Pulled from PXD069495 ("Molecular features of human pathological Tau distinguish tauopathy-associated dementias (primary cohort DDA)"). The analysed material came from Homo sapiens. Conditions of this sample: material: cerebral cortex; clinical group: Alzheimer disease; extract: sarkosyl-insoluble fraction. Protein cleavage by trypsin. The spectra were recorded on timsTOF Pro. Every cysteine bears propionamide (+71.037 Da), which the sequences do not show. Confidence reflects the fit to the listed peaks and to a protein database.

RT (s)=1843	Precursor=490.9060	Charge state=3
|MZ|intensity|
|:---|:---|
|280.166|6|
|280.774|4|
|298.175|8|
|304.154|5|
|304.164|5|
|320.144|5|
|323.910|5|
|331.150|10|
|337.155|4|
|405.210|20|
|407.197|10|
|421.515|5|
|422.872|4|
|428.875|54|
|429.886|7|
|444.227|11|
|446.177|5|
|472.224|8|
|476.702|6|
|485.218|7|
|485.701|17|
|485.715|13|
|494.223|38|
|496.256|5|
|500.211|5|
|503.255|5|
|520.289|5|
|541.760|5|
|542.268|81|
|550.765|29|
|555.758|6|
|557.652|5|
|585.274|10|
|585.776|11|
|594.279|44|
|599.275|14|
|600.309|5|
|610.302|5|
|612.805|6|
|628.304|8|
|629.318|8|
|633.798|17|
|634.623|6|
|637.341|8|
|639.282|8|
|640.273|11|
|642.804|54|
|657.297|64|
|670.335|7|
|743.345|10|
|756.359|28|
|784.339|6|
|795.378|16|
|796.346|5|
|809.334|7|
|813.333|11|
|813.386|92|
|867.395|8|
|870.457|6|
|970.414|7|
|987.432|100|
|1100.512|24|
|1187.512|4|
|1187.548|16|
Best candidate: SVPSLCGVDHTER
Chance of being right: 0.99
Alternative assignments: none found
PTMs: only the fixed ones; Chemical formula: C60H99N19O22S; Calculated monoisotopic mass: 1469.6933 Da; Precursor mass error: +2.0 ppm; Share of listed intensity explained: 78%; Bonds covered: 10 of 12; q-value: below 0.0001; Source protein: Protein kinase C gamma type (PRKCG, P05129); Position in protein: 145-157; Taxon: Homo sapiens; Precursor neutral mass: 1469.696 Da
Fragment annotation:
mz,ion
304.16,y2 +ER
405.21,y3 +T
542.27,y4 +H
657.30,y5 +D
756.36,y6 +V
813.39,y7 +G
407.20,y7^2
987.43,y8 +C
494.22,y8^2
1100.51,y9 +L
550.77,y9^2
1187.55,y10 +S
594.28,y10^2
642.80,y11^2 +P
428.88,y11^3
639.28,y5-H2O
640.27,y5-NH3
320.14,y5-H2O^2
795.38,y7-H2O
970.41,y8-NH3
485.22,y8-H2O^2
485.70,y8-NH3^2
541.76,y9-H2O^2
585.27,y10-H2O^2
633.80,y11-H2O^2
280.17,internal-PSL-H2O
298.18,internal-PSL
444.23,internal-LCGV
472.22,internal-PSLC
585.78,y10-H2O^2+i